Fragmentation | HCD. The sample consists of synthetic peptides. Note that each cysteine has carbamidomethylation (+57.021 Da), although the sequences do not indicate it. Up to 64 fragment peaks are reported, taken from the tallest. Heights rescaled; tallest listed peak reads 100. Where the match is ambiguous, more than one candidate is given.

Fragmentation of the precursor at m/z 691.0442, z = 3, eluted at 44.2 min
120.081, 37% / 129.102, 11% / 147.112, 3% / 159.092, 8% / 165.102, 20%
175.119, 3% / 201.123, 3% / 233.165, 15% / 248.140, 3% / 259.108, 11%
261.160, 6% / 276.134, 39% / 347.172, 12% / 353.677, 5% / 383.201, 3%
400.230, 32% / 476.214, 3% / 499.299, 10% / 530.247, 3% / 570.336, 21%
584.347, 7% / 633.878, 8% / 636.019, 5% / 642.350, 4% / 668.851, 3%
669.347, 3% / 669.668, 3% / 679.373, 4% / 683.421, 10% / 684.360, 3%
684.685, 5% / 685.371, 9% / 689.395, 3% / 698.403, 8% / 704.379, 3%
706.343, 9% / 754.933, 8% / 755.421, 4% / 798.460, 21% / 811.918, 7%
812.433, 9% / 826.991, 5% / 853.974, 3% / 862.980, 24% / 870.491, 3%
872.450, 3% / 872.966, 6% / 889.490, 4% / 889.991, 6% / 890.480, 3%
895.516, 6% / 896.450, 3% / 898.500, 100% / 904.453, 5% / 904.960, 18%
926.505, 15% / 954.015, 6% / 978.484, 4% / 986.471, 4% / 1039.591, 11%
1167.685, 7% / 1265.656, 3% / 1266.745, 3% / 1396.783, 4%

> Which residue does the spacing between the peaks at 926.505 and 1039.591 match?
The two peaks differ by 113.086; this matches leucine or isoleucine (L/I), residue mass 113.084.

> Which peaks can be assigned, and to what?
- y1, 175.12
- y4, 400.23
- y5, 499.30
- y6, 570.34
- y7, 683.42
- y9, 926.51
- y10, 1039.59
- y11, 1167.69
- y11++, 584.35
- y12, 1266.75
- y12++, 633.88
- y13++, 698.40
- y15++, 798.46
- y16++, 862.98
- y17++, 898.50
- b2, 276.13
- b3, 347.17
- b4, 476.21
- y4-NH3, 383.20
- y13-H2O++, 689.40
- y16-H2O++, 853.97
- y17-H2O++, 889.49
- y17-NH3++, 889.99
- y18-NH3++, 954.02
- b2-NH3, 259.11
- a2, 248.14
- precursor-NH3+++, 685.37
- int SL, 201.12
- Imm-F, 120.08

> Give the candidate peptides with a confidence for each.
FQAESLEVKINEIAVPGAR
Est. probability: 0.99

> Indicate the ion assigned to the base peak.
m/z 898.500 is assigned as y17++, that is, the last 17 residues (AESLEVKINEIAVPGAR), charge 2+.

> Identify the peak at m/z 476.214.
Peak at m/z 476.214, assigned b4: the first 4 residues (FQAE), charge 1+.

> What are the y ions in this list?
y1, y4, y5, y6, y7, y9, y10, y11, y12, y13, y15, y16 and y17.